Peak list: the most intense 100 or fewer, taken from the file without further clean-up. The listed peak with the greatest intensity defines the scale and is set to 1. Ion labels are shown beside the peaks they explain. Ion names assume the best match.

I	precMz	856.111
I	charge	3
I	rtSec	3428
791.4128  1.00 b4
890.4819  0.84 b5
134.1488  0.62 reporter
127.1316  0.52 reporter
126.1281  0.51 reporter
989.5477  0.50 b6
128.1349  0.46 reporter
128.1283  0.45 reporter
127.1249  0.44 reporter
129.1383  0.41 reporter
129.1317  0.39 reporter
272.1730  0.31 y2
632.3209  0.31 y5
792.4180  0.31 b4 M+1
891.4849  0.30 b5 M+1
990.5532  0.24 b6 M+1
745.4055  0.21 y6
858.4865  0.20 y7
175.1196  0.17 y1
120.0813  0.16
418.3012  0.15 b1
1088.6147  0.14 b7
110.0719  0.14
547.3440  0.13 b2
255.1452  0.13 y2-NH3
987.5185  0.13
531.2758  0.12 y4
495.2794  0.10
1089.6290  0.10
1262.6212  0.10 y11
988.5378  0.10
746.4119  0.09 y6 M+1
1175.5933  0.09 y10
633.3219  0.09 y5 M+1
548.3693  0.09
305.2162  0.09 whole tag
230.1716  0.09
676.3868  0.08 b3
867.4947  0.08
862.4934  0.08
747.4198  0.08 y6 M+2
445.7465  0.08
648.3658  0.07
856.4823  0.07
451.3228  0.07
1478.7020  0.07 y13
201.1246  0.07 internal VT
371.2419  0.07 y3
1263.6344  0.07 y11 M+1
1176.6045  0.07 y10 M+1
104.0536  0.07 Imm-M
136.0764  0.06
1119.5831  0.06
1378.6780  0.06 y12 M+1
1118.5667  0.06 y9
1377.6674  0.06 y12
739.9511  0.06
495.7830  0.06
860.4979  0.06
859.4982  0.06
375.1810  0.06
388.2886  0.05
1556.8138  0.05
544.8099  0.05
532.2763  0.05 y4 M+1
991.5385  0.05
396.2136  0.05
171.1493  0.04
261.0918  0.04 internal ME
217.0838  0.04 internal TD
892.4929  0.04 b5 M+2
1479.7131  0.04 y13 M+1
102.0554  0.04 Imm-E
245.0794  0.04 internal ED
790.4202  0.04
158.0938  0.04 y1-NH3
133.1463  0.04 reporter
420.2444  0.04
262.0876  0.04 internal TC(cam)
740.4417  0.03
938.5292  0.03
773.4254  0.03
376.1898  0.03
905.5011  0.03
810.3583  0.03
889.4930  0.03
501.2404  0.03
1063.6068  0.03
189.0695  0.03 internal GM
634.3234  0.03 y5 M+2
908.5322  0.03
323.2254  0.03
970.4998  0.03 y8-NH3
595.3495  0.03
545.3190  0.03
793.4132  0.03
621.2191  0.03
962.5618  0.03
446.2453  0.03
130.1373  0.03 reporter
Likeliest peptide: (tmtpro)-IEEDVVVTDSGMELLTC(cam)VPR (high)
PTMs: a TMTpro tag on the N-terminus and carbamidomethylation on C17
Chemical formula: C103[13C]7H185N25[15N]2O38S2
Monoisotopic mass: 2565.2991 Da
Matched intensity: 80%
Protein match: Xaa-Pro dipeptidase (Pepd, Q11136)
Protein positions: 451-470
Species: Mus musculus
Neutral mass: 2565.311 Da
Residues the ladder does not order: M12-E13

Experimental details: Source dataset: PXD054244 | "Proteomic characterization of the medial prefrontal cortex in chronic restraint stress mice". The sample originates from Mus musculus. Sample details: material: medial prefrontal cortex. Proteolytic enzyme: trypsin. Data were collected on Orbitrap Fusion Lumos.